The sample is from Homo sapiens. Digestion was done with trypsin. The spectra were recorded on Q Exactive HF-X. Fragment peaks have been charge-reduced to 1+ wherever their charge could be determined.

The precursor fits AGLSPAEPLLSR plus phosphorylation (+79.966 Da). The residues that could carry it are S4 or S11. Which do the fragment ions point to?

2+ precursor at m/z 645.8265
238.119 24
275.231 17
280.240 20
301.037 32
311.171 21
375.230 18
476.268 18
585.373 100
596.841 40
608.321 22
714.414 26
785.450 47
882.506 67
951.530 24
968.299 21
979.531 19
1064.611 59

With the modification at S4, the peptide reads AGLS[Phospho]PAEPLLSR. Agreement with y5 at 585.373, y7 at 785.450 and y8 at 882.506 is found for S4 but not for S11.

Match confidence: 0.99
Peak identities: 311.171 is b4-H3PO4; 375.230 is y3; 476.268 is y9-H3PO4^2; 585.373 is y5; 596.841 is p-H3PO4^2; 714.414 is y6; 785.450 is y7; 882.506 is y8; 951.530 is y9-H3PO4; 1064.611 is y10-H3PO4